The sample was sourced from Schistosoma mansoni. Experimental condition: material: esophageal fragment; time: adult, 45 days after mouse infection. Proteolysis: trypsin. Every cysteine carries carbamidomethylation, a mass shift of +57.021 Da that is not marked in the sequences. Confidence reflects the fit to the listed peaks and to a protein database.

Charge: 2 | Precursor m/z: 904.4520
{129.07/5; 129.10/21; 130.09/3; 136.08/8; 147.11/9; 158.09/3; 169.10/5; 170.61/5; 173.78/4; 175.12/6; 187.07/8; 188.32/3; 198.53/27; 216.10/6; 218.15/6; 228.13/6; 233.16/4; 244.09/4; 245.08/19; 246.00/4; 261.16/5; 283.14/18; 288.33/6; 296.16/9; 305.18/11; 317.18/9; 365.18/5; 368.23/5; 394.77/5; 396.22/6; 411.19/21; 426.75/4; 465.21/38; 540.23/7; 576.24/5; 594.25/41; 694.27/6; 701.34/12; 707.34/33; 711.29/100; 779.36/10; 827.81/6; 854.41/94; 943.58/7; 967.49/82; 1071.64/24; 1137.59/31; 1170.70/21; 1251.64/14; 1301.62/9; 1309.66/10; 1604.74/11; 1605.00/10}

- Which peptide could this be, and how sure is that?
  QLADENGLLFLECSAK
Assignment confidence: 0.99

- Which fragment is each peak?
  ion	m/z
y1-H2O+	129.10
y1-NH3+	130.09
y1+	147.11
AD internal	187.07
EN-CO internal	216.10
y2+	218.15
LF-CO internal	233.16
EN internal	244.09
DE internal	245.08
LF internal	261.16
b3-NH3+	296.16
y3+	305.18
b4-NH3+	411.19
y4+	465.21
b5-NH3+	540.23
y5-H2O+	576.24
y5+	594.25
y6+	707.34
b7-NH3+	711.29
y7+	854.41
y8+	967.49
y10+	1137.59
y11+	1251.64

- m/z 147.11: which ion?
  m/z 147.11 corresponds to y1+, i.e. the last residue (K), charge 1+.

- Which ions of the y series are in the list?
  y1, y2, y3, y4, y5, y6, y7, y8, y10 and y11.

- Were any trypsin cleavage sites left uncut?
  None.

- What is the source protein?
  Ras-related protein Rab-14 (C4PY91), residues 142 to 157.